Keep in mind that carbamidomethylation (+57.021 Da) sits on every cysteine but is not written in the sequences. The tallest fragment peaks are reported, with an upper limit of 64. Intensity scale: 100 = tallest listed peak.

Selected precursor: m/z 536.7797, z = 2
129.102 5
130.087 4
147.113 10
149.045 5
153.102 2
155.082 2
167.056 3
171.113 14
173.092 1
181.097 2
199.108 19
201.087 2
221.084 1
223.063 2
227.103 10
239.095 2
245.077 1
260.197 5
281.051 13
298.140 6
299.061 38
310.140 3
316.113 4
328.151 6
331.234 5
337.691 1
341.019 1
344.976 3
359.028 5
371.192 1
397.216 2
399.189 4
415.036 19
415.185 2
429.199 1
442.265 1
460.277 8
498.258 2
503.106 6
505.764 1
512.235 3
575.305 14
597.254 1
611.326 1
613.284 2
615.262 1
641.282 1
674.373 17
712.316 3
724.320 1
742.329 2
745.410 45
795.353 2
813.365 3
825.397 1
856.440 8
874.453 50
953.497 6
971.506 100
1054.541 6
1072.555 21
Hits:
1) TPEAVDEALK (90%)
2) TPEAVDEAIK (5%)
The sequence fits with Ile and with Leu.
Modifications: none | Elemental formula: C46H77N11O18 | Monoisotopic mass: 1071.5448 Da | Error: +0.0 ppm | Bond coverage: 9 of 9 | Neutral mass: 1071.545 Da
Interpreted peaks (first sequence): 129.102 is y1-H2O | 130.087 is y1-NH3 | 147.113 is y1 | 171.113 is a2 | 173.092 is internal-EA-CO | 181.097 is b2-H2O | 199.108 is b2 | 201.087 is internal-EA | 227.103 is internal-PE | 245.077 is internal-DE | 260.197 is y2 | 298.140 is internal-PEA | 310.140 is b3-H2O | 316.113 is internal-DEA | 328.151 is b3 | 331.234 is y3 | 337.691 is y6^2 | 371.192 is a4 | 399.189 is b4 | 415.185 is internal-EAVD | 429.199 is internal-DEAL | 442.265 is y4-H2O | 460.277 is y4 | 498.258 is b5 | 512.235 is internal-PEAVD | 575.305 is y5 | 613.284 is b6 | 641.282 is internal-PEAVDE | 674.373 is y6 | 724.320 is b7-H2O | 742.329 is b7 | 745.410 is y7 | 795.353 is b8-H2O | 813.365 is b8 | 856.440 is y8-H2O | 874.453 is y8 | 953.497 is y9-H2O | 971.506 is y9 | 1072.555 is prec

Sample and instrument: Species listed for the study: Spodoptera frugiperda and Trichoplusia ni. Conditions of this sample: strain: High Five; material: cells; extract: tryptic peptides, high pH reversed-phase prefractionated; method: MaxQuant Andromeda peak list, HCD FTMS. The peptides result from digestion with trypsin. Fragment peaks have been charge-reduced to 1+ wherever their charge could be determined.